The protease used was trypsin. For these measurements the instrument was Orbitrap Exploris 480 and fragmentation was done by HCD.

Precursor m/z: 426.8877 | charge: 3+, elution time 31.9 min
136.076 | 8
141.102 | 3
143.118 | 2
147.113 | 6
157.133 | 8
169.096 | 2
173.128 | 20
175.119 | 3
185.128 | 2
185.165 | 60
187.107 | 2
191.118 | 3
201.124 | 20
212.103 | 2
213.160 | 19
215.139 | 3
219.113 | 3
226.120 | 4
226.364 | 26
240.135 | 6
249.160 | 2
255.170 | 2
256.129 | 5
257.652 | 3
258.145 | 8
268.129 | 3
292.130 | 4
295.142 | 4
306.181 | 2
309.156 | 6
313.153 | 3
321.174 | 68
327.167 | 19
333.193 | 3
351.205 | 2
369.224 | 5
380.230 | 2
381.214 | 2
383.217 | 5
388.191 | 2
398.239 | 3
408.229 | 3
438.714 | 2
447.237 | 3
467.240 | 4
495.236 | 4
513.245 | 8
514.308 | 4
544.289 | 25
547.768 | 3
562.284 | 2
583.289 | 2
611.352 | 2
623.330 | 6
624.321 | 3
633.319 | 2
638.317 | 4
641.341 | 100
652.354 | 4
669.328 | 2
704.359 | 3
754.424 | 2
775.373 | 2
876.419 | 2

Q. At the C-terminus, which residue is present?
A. Residue: lysine (K).

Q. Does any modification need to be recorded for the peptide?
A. None.

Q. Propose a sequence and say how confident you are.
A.
* LAFATHGTAFDK, 0.99

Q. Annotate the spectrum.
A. 641.341 b6, 321.174 b6^2, 157.133 a2, 623.330 b6-18, 147.113 y1, 638.317 y6, 547.768 y10^2, 775.373 y7, 876.419 y8, 185.128 b2, 583.289 y11^2, 388.191 y7^2, 438.714 y8^2

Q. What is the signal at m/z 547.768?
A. Identity of m/z 547.768: y10^2 - the last 10 residues (FATHGTAFDK), charge 2+.

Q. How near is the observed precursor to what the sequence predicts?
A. The calculated value is m/z 426.8874, and the resulting error is +0.7 ppm.

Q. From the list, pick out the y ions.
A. y1, y6, y7, y8, y10 and y11.